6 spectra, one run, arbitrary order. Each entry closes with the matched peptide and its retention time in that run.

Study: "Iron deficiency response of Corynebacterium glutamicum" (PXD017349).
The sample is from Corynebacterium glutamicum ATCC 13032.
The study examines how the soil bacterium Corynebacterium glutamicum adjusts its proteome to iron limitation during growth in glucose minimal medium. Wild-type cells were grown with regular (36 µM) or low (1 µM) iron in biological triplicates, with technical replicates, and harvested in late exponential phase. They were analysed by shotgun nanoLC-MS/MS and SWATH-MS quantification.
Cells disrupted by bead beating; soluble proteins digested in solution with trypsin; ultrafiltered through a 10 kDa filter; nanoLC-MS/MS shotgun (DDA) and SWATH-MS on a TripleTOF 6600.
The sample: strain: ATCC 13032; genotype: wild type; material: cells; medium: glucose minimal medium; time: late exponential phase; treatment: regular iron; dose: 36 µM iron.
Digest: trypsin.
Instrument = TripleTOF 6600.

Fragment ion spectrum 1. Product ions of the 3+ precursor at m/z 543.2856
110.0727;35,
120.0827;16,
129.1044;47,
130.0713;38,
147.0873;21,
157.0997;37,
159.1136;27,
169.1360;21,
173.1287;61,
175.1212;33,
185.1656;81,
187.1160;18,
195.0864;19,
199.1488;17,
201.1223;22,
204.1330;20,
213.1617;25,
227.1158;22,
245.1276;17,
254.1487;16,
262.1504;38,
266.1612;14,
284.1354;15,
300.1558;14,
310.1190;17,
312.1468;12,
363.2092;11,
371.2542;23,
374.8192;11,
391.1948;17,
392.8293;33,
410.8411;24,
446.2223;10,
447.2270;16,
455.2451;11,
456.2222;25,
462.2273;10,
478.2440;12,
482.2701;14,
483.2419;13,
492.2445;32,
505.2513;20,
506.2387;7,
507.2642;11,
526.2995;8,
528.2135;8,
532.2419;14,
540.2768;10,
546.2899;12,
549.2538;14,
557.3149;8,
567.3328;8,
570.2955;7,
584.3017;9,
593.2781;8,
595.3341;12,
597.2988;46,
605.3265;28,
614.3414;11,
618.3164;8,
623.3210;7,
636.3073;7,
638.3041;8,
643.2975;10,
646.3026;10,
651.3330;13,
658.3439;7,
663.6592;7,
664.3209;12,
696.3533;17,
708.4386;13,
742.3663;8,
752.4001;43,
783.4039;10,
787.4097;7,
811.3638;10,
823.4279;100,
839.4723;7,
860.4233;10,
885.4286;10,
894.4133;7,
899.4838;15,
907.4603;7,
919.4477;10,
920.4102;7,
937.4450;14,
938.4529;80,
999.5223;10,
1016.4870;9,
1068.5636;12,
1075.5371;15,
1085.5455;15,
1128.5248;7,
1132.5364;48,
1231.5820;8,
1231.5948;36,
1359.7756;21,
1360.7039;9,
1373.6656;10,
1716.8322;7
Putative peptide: IVSPVGHDAFLTESR (0.99)
Fragment ions: 175.1212 is y(1), 262.1504 is y(2), 391.1948 is y(3), 492.2445 is y(4), 605.3265 is y(5), 752.4001 is y(6), 823.4279 is y(7), 938.4529 is y(8), 1075.5371 is y(9), 1132.5364 is y(10), 1231.5948 is y(11), 213.1617 is b(2), 245.1276 is y(2)-NH3, 787.4097 is b(8)-H2O, 185.1656 is a(2), 254.1487 is internal PVG, 447.2270 is internal DAFL, 506.2387 is internal PVGHD, 110.0727 is Imm-H, 120.0827 is Imm-F
Retention time: 52.8 min

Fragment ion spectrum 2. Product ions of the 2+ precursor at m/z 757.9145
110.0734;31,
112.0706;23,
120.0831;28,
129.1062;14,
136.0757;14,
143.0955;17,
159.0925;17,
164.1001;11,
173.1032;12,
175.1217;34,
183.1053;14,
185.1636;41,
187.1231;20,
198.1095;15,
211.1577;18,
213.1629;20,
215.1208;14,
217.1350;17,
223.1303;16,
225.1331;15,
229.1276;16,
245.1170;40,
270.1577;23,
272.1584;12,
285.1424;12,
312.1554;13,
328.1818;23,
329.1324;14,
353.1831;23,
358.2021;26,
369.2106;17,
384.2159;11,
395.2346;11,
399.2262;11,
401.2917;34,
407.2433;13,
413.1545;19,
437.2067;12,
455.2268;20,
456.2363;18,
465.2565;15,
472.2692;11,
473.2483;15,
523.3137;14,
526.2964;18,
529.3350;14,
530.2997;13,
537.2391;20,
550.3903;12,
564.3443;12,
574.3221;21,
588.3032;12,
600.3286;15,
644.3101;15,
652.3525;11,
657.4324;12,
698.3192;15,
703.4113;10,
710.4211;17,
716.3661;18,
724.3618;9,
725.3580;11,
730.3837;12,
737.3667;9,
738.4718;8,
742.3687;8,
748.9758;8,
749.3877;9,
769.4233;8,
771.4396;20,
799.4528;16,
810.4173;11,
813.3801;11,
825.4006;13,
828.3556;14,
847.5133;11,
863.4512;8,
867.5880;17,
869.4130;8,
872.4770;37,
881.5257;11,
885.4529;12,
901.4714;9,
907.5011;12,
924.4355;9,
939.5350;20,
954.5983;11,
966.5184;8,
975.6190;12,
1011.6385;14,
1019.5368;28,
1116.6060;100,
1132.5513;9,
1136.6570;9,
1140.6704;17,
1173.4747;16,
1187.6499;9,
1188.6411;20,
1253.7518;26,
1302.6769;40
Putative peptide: LVDAPFLNEDLLR (0.99)
Fragment ions: 175.1217 is y(1), 401.2917 is y(3), 872.4770 is y(7), 1019.5368 is y(8), 1116.6060 is y(9), 1187.6499 is y(10), 1302.6769 is y(11), 213.1629 is b(2), 328.1818 is b(3), 399.2262 is b(4), 742.3687 is y(6)-NH3, 185.1636 is a(2), 749.3877 is precursor-NH3^2, 120.0831 is Imm-F
Retention time: 80.4 min

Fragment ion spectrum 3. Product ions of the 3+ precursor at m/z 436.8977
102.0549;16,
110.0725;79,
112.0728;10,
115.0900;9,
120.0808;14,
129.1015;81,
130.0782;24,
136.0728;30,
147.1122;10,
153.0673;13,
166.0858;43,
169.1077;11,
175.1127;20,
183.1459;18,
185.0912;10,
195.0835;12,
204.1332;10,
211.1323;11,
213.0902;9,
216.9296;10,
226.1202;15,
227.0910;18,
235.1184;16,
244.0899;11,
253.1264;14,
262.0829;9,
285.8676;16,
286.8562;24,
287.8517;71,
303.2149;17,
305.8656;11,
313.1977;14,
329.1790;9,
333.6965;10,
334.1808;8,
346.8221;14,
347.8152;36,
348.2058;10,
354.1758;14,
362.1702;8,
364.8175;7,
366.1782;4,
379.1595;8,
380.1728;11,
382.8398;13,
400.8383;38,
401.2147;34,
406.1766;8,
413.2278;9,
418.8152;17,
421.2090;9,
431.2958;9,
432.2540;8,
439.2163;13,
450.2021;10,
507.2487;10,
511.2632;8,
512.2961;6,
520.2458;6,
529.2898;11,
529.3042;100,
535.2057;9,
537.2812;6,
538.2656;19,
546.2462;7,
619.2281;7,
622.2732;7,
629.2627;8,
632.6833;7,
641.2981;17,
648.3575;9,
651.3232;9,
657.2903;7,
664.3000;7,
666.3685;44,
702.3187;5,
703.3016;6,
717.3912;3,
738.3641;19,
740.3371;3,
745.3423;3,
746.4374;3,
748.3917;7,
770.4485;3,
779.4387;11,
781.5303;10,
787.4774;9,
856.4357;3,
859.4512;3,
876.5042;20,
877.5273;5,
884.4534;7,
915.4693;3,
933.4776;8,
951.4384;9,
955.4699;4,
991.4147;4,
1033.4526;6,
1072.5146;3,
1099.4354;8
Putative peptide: [Acetyl]-STTTPIHPERK (0.90)
Fragment ions: 147.1122 is y(1), 303.2149 is y(2), 432.2540 is y(3), 529.3042 is y(4), 666.3685 is y(5), 779.4387 is y(6), 876.5042 is y(7), 439.2163 is b(8)^2, 129.1015 is y(1)-H2O, 648.3575 is y(5)-H2O, 213.0902 is b(2)-H2O, 102.0549 is a(1), 110.0725 is Imm-H
Retention time: 16.1 min

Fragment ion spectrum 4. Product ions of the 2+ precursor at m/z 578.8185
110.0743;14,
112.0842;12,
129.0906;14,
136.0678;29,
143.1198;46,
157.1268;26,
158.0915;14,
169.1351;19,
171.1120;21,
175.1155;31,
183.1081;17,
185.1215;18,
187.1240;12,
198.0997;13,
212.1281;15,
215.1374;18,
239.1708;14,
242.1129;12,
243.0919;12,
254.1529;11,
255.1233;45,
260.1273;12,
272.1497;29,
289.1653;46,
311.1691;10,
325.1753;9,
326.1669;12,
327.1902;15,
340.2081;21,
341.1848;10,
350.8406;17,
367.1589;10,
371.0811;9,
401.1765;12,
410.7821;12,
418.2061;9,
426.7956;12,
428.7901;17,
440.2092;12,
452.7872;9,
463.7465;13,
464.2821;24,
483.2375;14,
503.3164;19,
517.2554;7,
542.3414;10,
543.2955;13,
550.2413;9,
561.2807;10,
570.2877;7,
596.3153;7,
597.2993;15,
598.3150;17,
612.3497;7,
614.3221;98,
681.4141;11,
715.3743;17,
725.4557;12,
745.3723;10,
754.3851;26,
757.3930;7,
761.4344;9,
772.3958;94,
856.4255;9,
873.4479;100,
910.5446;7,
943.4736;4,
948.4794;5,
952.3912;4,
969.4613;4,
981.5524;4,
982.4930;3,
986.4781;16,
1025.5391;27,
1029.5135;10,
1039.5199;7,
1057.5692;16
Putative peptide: VALTGTPVENR (0.99)
Fragment ions: 175.1155 is y(1), 289.1653 is y(2), 418.2061 is y(3), 614.3221 is y(5), 715.3743 is y(6), 772.3958 is y(7), 873.4479 is y(8), 1057.5692 is y(10), 171.1120 is b(2), 158.0915 is y(1)-NH3, 401.1765 is y(3)-NH3, 596.3153 is y(5)-H2O, 597.2993 is y(5)-NH3, 754.3851 is y(7)-H2O, 856.4255 is y(8)-NH3, 143.1198 is a(2), 215.1374 is internal LT
Retention time: 29.5 min

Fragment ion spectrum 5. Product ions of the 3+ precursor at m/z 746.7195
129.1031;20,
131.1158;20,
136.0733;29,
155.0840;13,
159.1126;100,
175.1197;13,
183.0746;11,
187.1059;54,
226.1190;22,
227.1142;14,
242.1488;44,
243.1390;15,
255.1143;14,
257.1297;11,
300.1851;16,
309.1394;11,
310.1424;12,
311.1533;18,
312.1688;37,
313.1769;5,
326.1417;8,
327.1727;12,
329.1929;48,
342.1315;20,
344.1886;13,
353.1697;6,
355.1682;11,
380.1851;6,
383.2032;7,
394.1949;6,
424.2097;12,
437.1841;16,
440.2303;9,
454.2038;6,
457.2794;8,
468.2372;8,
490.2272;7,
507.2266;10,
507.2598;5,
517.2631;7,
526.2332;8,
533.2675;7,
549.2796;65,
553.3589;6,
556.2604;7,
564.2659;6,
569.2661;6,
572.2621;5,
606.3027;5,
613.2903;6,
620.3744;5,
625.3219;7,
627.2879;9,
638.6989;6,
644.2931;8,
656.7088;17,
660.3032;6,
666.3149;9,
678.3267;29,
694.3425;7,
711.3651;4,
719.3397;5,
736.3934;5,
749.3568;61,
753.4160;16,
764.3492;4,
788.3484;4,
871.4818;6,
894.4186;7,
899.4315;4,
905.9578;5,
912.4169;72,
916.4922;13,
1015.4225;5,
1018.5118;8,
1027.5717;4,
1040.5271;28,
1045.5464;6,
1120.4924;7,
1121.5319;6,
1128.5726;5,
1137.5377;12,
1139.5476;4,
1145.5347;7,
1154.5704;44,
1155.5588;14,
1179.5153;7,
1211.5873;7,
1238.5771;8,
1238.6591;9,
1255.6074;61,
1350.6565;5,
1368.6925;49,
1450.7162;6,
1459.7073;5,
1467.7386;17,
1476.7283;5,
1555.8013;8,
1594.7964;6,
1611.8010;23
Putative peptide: SVLQAQGSVLTNKYAEGYPGR (0.99)
Fragment ions: 175.1197 is y(1), 329.1929 is y(3), 549.2796 is y(5), 678.3267 is y(6), 749.3568 is y(7), 912.4169 is y(8), 1040.5271 is y(9), 1154.5704 is y(10), 1255.6074 is y(11), 1368.6925 is y(12), 1467.7386 is y(13), 1611.8010 is y(15), 905.9578 is y(17)^2, 187.1059 is b(2), 312.1688 is y(3)-NH3, 660.3032 is y(6)-H2O, 894.4186 is y(8)-H2O, 1137.5377 is y(10)-NH3, 569.2661 is y(10)-NH3^2, 1238.5771 is y(11)-NH3, 1350.6565 is y(12)-H2O, 1450.7162 is y(13)-NH3, 1594.7964 is y(15)-NH3, 736.3934 is b(14)-H2O^2, 159.1126 is a(2), 242.1488 is internal LQ, 457.2794 is internal LTNK, 507.2598 is internal TNKY, 136.0733 is Imm-Y
Retention time: 54.3 min

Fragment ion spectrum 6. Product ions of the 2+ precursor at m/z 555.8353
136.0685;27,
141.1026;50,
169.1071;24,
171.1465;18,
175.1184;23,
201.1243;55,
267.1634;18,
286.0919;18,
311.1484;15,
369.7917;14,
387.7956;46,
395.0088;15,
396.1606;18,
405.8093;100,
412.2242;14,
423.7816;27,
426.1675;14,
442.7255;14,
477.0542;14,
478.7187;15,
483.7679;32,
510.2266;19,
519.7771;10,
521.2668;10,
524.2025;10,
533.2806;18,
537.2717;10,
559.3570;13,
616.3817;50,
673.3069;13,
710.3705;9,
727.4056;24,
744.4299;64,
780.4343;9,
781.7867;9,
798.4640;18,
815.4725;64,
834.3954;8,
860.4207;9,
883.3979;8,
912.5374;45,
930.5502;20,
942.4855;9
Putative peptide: VVPAQGGTIIR (0.99)
Fragment ions: 175.1184 is y(1), 559.3570 is y(5), 616.3817 is y(6), 744.4299 is y(7), 815.4725 is y(8), 912.5374 is y(9), 710.3705 is b(8), 727.4056 is y(7)-NH3, 171.1465 is a(2)
Retention time: 32.8 min